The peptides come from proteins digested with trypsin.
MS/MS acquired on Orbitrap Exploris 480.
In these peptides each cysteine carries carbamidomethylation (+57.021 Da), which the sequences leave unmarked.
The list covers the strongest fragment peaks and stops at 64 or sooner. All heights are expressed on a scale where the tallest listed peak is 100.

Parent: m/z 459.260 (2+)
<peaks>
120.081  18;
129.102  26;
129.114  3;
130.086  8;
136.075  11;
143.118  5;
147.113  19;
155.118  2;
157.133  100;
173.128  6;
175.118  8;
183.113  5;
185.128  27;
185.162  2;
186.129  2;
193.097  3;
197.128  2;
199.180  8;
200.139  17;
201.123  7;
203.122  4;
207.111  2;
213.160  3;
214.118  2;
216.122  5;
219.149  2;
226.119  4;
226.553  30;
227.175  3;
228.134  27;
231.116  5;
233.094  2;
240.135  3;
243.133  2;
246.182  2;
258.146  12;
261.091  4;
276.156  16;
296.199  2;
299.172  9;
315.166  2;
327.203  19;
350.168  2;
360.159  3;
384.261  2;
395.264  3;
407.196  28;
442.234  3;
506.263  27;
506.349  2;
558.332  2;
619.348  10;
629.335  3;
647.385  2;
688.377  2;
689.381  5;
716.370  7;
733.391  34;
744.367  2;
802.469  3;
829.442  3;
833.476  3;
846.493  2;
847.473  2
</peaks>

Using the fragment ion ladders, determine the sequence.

Precursor neutral mass is 916.505 Da (m/z 459.260, charge state 2+).

From a start of water plus a proton (19.018), the y ions read from the C-terminal end:
y1 147.113: +128.095 = K
y2 276.156: +129.043 = E
y3 407.196: +131.040 = M
y4 506.263: +99.067 = V
y5 619.348: +113.085 = L/I
y6 733.391: +114.043 = N
What is left from the last y ion to MH+: 184.12 = a gap that may be A + L/I (this step gives no order)

b ions read from the N-terminal end; the starting point is a proton (1.007):
b2 185.128: +184.121 = a gap that may be A + L/I (this step gives no order)
b3 299.172: +114.044 = N

Putting the steps together: [184.121 Da]NLVMEK. This is not a full sequence. L stands for leucine or isoleucine, which have the same mass.

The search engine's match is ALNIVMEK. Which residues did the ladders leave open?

184.121 = AL (calculated 184.121)
Total: 916.505 Da calculated, 916.505 Da from the precursor.

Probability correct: 0.99
Assignments: 157.133 a(2) | 733.391 y(6) | 407.196 y(3) | 228.134 LN internal | 506.263 y(4) | 185.128 b(2) | 129.102 y(1)-H2O | 327.203 NIV internal | 147.113 y(1) | 200.139 LN-CO internal | 276.156 y(2) | 258.146 y(2)-H2O | 619.348 y(5) | 299.172 b(3) | 130.086 y(1)-NH3 | 716.370 y(6)-NH3 | 231.116 VM internal | 261.091 ME internal | 203.122 VM-CO internal | 360.159 VME internal | 213.160 IV internal | 829.442 y(7)-NH3 | 233.094 ME-CO internal